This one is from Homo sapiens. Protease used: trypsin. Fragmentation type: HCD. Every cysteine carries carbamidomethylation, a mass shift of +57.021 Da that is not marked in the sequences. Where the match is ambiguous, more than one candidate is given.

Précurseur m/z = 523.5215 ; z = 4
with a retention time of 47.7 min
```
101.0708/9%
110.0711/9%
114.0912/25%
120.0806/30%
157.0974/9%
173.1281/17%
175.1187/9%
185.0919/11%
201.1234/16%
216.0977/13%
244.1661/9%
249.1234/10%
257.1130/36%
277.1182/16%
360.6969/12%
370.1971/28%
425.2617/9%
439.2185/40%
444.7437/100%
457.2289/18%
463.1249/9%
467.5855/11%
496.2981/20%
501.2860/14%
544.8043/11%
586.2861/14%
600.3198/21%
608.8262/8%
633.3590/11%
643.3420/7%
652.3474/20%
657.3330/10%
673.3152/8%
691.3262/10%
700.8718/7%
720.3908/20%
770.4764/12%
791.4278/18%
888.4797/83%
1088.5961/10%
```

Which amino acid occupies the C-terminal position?
Arginine, i.e. R.

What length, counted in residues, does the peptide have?
Residue count: 19.

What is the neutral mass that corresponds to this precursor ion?
2090.057 Da, obtained as 4 × (m/z − 1.00728).

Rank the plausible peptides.
(+42.01)-VDLSFSPSQSLPASHAHLR
Estimated confidence: 99%

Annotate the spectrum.
101.07 [Imm-Q]; 110.07 [Imm-H]; 114.09 [a1]; 120.08 [Imm-F]; 157.10 [internal SP-CO]; 173.13 [internal LS-CO]; 175.12 [y1]; 185.09 [internal SP]; 201.12 [internal LS]; 216.10 [internal SQ]; 257.11 [b2]; 360.70 [y6^2+]; 370.20 [b3]; 425.26 [y3]; 439.22 [b4-H2O]; 444.74 [y8^2+]; 457.23 [b4]; 467.59 [y13^3+]; 496.30 [y4]; 501.29 [y9^2+]; 544.80 [y10^2+]; 586.29 [b5-H2O]; 600.32 [y11-NH3^2+]; 608.83 [y11^2+]; 633.36 [y5]; 643.34 [y12-H2O^2+]; 652.35 [y12^2+]; 673.32 [b6-H2O]; 691.33 [b6]; 700.87 [y13^2+]; 720.39 [y6]; 791.43 [y7]; 888.48 [y8]; 1088.60 [y10]

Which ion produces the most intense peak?
m/z 444.7437 is assigned as y8^2+, that is, the last 8 residues (PASHAHLR), charge 2+.

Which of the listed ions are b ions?
b2, b3, b4 and b6.

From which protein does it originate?
Alpha-2-macroglobulin (A2M, P01023), residues 568 to 586.

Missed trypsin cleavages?
Missed cleavages: none.